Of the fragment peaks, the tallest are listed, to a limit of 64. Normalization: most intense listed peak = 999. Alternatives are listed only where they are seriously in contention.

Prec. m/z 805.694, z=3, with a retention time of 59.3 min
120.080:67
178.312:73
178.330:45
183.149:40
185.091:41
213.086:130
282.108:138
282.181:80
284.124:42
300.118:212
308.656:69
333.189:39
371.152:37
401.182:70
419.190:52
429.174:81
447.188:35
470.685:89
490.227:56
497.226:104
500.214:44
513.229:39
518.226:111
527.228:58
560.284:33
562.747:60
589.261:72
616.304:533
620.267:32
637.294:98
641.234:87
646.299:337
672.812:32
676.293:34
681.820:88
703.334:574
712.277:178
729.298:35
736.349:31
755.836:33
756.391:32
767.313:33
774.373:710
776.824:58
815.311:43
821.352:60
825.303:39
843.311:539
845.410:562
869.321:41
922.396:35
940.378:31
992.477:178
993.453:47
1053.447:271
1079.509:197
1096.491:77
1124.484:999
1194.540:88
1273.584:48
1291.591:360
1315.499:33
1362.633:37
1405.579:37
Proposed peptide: AMGEHDAMPLAPDSFAASPGESAR (very strong)
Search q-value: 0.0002
Protein: BY PROTMAP: gi|472586608|gb|EMS24127.1| C6 transcription factor [Rhodosporidium toruloides NP11] gi|647398017|emb|CDR41567.1| RHTO0S06e03004g1_1 [Rhodosporidium toruloides] (FGENESH: predicted gene_3.306, A0A0K3C8E8)
Protein's organism: Rhodotorula toruloides
Measured neutral mass: 2414.060 Da
Fragment ions: 1124.484 b11 | 774.373 y8 | 703.334 y7 | 845.410 y9 | 843.311 b8 | 616.304 y6 | 1291.591 y13 | 646.299 y13++ | 1053.447 b10 | 300.118 internal PDS | 1079.509 y11 | 992.477 y10 | 712.277 b7 | 282.108 internal PDS-H2O | 213.086 internal PD | 518.226 b10-H2O++ | 637.294 y13-H2O++ | 470.685 b9++ | 681.820 y14++ | 1194.540 y12 | 641.234 b6 | 282.181 internal PLA | 1096.491 a11 | 589.261 y12-NH3++ | 308.656 y6++ | 120.080 F immonium | 562.747 b11++ | 821.352 b16++ | 776.824 b15-H2O++ | 527.228 b10++ | 1273.584 y13-H2O | 815.311 a8 | 284.124 internal APD | 185.091 internal SP | 825.303 b8-H2O | 333.189 y3 | 1362.633 y14 | 1405.579 b14-H2O | 447.188 internal PDSF | 672.812 y14-H2O++

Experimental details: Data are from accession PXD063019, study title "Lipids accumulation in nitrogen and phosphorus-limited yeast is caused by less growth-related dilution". Organisms in this study: Yarrowia lipolytica and Rhodotorula toruloides. The sample: strain: IFO0880; material: cells; method: label-free data-dependent acquisition, Orbitrap Fusion Lumos. Proteins were cut into peptides with trypsin. Which fragmentation method? HCD.